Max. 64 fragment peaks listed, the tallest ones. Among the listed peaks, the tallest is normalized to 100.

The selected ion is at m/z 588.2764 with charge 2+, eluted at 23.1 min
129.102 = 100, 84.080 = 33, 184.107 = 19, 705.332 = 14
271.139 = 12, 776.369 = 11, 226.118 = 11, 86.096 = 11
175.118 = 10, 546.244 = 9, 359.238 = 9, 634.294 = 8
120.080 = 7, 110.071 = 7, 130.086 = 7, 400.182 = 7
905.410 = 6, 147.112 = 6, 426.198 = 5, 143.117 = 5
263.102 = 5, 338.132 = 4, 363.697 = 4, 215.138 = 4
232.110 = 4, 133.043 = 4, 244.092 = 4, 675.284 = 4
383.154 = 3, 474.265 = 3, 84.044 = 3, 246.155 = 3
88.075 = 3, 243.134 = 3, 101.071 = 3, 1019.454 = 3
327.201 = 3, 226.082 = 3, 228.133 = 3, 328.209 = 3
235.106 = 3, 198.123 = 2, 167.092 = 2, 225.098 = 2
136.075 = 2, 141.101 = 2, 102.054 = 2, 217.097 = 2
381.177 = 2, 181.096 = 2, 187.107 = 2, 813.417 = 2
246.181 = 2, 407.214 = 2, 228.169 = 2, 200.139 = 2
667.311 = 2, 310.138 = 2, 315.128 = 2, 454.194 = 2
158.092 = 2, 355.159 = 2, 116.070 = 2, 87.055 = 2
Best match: [+57.0215]-VNEAAC[+57.0215]DIAR
Estimated probability: 85%
Alternative assignments: something unlisted (15%)
Formula: C46H78N16O18S | Calculated mass: 1174.5401 Da | Precursor error: -1.6 ppm | Intensity explained: 54% | Observed mass: 1174.538 Da | Stretches of unproven order: none
Fragment ions: [(84.04, "E-H2O immonium"), (86.10, "L/I immonium"), (87.06, "N immonium"), (102.05, "E immonium"), (129.10, "a1"), (133.04, "C(cam) immonium"), (158.09, "y1-NH3"), (175.12, "y1"), (226.08, "int(NE-H2O)"), (244.09, "int(NE)"), (246.16, "y2"), (271.14, "b2"), (315.13, "int(NEA)"), (359.24, "y3"), (383.15, "b3-NH3"), (400.18, "b3"), (454.19, "b4-NH3"), (474.27, "y4"), (634.29, "y5"), (705.33, "y6"), (776.37, "y7"), (905.41, "y8"), (1019.45, "y9")]

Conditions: Proteolytic enzyme: trypsin. The fragments were produced by HCD.